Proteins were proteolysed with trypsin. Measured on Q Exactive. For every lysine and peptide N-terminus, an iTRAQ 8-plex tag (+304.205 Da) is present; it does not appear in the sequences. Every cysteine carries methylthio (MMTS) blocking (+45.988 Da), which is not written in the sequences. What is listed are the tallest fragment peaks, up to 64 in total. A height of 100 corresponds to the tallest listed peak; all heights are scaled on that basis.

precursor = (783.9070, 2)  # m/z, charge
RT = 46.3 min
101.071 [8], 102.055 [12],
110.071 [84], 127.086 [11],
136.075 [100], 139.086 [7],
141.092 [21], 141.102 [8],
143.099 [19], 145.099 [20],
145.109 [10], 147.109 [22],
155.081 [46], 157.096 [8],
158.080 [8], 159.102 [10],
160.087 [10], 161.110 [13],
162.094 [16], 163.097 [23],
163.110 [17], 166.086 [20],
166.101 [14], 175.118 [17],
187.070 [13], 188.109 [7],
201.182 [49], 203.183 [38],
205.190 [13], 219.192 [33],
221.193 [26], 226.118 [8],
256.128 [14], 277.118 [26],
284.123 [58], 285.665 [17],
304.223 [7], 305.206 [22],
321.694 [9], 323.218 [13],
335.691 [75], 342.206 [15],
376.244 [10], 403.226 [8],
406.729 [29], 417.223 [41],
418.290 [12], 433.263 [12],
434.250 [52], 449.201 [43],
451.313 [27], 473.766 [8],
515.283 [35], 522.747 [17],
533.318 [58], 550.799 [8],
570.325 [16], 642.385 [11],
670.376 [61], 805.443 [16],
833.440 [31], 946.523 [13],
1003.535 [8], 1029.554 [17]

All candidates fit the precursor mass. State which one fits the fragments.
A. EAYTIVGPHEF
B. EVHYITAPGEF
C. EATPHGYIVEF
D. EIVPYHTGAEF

(B)
For the b and y ions, the match counts are 2 for A, 8 for B, 2 for C and 2 for D.

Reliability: high, 99%
Fragment matches: 102.055 (immonium E) | 110.071 (immonium H) | 136.075 (immonium Y) | 166.086 (y1) | 226.118 (int(APG)) | 277.118 (y2-18) | 284.123 (int(PGE)) | 434.250 (b1) | 449.201 (y4) | 473.766 (b5(2+)) | 515.283 (b6-18(2+)) | 533.318 (b2) | 550.799 (b7-18(2+)) | 642.385 (a3) | 670.376 (b3) | 805.443 (a4) | 833.440 (b4) | 946.523 (b5) | 1029.554 (b6-18)